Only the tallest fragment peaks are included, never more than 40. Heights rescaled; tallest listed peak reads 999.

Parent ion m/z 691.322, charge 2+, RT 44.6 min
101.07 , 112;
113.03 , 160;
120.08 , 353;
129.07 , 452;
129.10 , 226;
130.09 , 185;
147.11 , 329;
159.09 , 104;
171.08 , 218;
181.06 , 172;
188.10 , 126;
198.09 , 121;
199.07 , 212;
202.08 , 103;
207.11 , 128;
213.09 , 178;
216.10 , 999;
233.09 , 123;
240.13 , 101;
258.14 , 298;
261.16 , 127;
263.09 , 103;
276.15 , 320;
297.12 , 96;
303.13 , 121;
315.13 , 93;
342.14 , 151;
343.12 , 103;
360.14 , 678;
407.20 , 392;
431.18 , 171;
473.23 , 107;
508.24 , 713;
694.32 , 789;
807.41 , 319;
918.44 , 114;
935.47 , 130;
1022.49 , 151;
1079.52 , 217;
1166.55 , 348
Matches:
  TNSGSQIWTMEK 0.99
Share of listed intensity explained: 68%
Cleavages seen: 10 of 11
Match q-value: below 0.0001
Stretches of unproven order: T1-N2
Identified fragments:
* 101.07 = immonium Q
* 129.10 = y1-H2O
* 130.09 = y1-NH3
* 147.11 = y1
* 159.09 = immonium W
* 188.10 = a2
* 198.09 = b2-H2O
* 199.07 = b2-NH3
* 202.08 = int NS
* 216.10 = b2
* 233.09 = int TM
* 258.14 = y2-H2O
* 276.15 = y2
* 303.13 = b3
* 342.14 = b4-H2O
* 343.12 = b4-NH3
* 407.20 = y3
* 508.24 = y4
* 694.32 = y5
* 807.41 = y6
* 918.44 = y7-NH3
* 935.47 = y7
* 1022.49 = y8
* 1079.52 = y9
* 1166.55 = y10

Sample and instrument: The sample originates from Drosophila melanogaster. Protein cleavage by trypsin. The measurements used Q Exactive as the mass spectrometer and HCD for fragmentation.